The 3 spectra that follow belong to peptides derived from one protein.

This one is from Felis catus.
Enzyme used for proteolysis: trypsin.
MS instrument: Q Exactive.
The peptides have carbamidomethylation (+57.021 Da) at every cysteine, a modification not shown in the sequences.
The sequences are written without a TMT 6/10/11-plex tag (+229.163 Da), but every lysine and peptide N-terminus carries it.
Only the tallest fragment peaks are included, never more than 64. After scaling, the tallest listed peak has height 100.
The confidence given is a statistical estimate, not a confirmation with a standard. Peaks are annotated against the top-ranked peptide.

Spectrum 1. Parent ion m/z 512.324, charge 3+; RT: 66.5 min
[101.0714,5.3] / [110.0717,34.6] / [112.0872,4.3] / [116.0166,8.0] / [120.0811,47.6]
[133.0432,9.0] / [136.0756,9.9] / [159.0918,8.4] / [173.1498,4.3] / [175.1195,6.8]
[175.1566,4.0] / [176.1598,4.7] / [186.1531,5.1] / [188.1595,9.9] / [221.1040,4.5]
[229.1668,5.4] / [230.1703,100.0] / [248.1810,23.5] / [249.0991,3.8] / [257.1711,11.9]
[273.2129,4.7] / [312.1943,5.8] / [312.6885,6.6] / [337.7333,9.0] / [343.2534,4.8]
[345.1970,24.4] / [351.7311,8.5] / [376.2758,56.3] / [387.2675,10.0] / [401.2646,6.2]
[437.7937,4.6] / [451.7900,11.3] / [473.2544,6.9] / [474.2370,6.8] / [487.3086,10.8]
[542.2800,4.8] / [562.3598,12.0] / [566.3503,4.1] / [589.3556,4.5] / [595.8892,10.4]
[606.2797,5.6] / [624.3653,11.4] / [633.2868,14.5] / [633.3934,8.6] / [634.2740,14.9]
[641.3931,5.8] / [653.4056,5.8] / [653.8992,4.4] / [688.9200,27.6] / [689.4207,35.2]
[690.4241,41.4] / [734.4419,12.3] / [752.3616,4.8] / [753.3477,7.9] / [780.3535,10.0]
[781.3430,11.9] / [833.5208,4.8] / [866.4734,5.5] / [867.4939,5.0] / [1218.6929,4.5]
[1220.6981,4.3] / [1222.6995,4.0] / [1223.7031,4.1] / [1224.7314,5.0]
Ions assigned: [(376.2758, "y1 +K"), (562.3598, "y2 +W"), (633.3934, "y3 +A"), (734.4419, "y4 +T"), (833.5208, "y5 +V"), (595.8892, "y6^2 +K"), (345.1970, "b1 +D"), (351.7311, "b2^2 +K"), (401.2646, "b3^2 +V"), (451.7900, "b4^2 +T"), (487.3086, "b5^2 +A"), (159.0918, "imm(W)"), (230.1703, "cleaved tag")]
Leading candidate: DKVTAWK (prob. 0.99)

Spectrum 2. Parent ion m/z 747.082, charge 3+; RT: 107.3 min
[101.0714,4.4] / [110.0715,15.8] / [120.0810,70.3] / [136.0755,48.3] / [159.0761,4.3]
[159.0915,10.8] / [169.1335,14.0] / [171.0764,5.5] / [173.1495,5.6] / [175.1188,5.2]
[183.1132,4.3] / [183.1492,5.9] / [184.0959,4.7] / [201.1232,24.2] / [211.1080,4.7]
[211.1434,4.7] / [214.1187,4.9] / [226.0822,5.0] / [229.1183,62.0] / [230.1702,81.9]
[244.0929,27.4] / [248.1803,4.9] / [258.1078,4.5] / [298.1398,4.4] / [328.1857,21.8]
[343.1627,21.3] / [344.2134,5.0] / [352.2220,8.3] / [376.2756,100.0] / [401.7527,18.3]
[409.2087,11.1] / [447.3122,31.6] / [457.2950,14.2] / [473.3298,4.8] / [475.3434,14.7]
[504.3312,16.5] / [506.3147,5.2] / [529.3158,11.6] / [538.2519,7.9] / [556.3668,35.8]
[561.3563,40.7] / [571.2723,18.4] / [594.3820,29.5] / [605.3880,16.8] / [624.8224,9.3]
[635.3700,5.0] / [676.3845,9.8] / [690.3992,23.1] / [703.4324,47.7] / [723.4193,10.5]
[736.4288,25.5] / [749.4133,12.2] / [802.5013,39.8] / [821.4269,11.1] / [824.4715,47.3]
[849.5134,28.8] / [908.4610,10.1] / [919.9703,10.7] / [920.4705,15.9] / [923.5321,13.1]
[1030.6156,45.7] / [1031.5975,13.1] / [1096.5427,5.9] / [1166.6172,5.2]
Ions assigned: [(376.2756, "y1 +K"), (504.3312, "y2 +Q"), (561.3563, "y3 +G"), (690.3992, "y4 +E"), (821.4269, "y5 +M"), (908.4610, "y6 +S"), (1096.5427, "y8 +ST"), (344.2134, "b1 +N"), (457.2950, "b2 +L"), (556.3668, "b3 +V"), (703.4324, "b4 +F"), (802.5013, "b5 +V"), (1030.6156, "b7 +ID"), (328.1857, "int VID"), (101.0714, "imm(Q)"), (120.0810, "imm(F)"), (230.1702, "cleaved tag")]
Leading candidate: NLVFVIDISTSMEGQK (prob. 0.90)

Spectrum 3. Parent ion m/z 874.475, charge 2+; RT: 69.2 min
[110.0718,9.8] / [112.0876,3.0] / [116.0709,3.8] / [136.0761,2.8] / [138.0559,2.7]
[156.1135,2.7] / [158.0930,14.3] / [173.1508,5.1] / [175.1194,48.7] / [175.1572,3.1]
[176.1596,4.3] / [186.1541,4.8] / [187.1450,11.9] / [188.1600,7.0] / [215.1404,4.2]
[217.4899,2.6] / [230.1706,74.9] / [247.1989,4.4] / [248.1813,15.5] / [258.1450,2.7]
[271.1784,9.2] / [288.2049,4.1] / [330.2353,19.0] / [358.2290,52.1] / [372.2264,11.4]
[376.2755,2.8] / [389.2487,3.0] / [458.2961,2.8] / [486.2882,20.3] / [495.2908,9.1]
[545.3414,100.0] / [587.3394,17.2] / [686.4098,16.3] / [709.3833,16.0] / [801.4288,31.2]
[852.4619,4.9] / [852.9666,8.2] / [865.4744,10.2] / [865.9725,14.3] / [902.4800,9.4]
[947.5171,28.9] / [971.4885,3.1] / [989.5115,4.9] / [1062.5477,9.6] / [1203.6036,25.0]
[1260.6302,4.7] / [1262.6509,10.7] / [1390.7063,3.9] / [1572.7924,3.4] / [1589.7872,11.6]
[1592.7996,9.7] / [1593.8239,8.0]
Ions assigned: [(175.1194, "y1 +R"), (288.2049, "y2 +I"), (389.2487, "y3 +T"), (545.3414, "y5 +GV"), (947.5171, "y9"), (1062.5477, "y10 +D"), (1262.6509, "y12 +TV"), (1390.7063, "y13 +Q"), (358.2290, "b1 +Q"), (486.2882, "b2 +Q"), (587.3394, "b3 +T"), (686.4098, "b4 +V"), (801.4288, "b5 +D"), (902.4800, "b6 +T"), (989.5115, "b7 +S"), (1203.6036, "b9 +VD"), (1260.6302, "b10 +G"), (158.0930, "y1-17"), (271.1784, "y2-17"), (372.2264, "y3-17"), (971.4885, "b7-18"), (330.2353, "a1"), (458.2961, "a2"), (865.4744, "parent-18^2"), (865.9725, "parent-17^2"), (187.1450, "int TI-28"), (215.1404, "int TI"), (258.1450, "int GVT"), (112.0876, "imm(R-17)"), (230.1706, "cleaved tag")]
Leading candidate: QQTVDTSVDGVTIR (prob. 0.99)

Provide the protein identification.
Inter-alpha-trypsin inhibitor heavy chain H1 (ITIH1, A0ABI8AD18).

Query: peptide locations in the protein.
QQTVDTSVDGVTIR (40-53), DKVTAWK (114-120), NLVFVIDISTSMEGQK (291-306).

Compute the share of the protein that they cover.
The sequence coverage is 37 of 910 residues, equal to 4%.